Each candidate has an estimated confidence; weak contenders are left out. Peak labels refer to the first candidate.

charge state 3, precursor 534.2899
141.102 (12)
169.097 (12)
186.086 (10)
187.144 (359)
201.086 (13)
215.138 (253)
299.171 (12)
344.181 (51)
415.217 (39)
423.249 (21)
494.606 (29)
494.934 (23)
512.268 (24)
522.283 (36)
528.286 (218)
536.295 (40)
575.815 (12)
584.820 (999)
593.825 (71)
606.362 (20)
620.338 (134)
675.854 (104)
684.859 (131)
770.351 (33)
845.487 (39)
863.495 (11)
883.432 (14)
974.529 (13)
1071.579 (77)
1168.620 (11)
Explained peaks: 606.362 [y5]; 863.495 [y8]; 593.825 [y11 2+]; 215.138 [b2]; 344.181 [b3]; 415.217 [b4]; 512.268 [b5]; 845.487 [y8-H2O]; 423.249 [y8-H2O 2+]; 974.529 [y9-H2O]; 1071.579 [y10-H2O]; 536.295 [y10-H2O 2+]; 584.820 [y11-H2O 2+]; 620.338 [y12-H2O 2+]; 684.859 [y13-H2O 2+]; 187.144 [a2]; 528.286 [precursor-H2O 3+]; 141.102 [internal AP-CO]; 169.097 [internal AP]; 201.086 [internal EA]
Best match: TLEAPPEGTVNVFVK (0.90)
Molecular formula: C73H117N17O23
Intensity explained: 90%
Measured neutral mass: 1599.848 Da

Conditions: Sample details: run type: standard. Ions fragmented via HCD. The peptides are synthetic standards.